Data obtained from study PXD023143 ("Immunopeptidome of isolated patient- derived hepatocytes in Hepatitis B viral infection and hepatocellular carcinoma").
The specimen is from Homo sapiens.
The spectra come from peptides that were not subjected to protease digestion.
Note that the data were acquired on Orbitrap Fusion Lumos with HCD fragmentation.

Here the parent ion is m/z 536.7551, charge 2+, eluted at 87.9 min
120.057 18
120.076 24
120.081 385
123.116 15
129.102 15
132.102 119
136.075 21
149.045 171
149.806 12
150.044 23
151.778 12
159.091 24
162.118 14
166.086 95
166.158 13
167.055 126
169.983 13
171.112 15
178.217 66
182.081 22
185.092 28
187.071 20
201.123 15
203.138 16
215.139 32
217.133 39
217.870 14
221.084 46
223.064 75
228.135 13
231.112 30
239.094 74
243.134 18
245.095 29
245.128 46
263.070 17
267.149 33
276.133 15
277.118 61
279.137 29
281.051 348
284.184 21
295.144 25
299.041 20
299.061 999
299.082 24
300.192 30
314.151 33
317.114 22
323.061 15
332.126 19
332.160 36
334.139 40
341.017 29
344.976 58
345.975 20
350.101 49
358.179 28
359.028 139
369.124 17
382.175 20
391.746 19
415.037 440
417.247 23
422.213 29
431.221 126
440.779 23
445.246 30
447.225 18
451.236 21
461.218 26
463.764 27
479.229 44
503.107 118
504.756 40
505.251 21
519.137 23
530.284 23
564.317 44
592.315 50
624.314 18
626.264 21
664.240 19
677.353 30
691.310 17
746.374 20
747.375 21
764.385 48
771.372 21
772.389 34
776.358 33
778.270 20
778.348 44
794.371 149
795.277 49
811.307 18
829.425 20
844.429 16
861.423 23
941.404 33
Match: FPSFISDM(+15.99)L
Estimated confidence: secure, 99%
Mods: oxidation on M8
Calculated monoisotopic mass: 1071.4947 Da
Mass error: +0.9 ppm
Species: Homo sapiens
Order not fixed by the main ion series: F1-P2, S6-D7
Identified fragments: y1 at 132.10, y2 at 279.14, b2 at 245.13, b3 at 332.16, b4 at 479.23, b5 at 592.32, b7 at 794.37, b8 at 941.40, y2-64 at 215.14, y5-64 at 530.28, y6-64 at 677.35, y7-64 at 764.39, b3-18 at 314.15, b4-18 at 461.22, b7-18 at 776.36, a2 at 217.13, a4 at 451.24, a5 at 564.32, p-64^2 at 504.76, immonium F at 120.08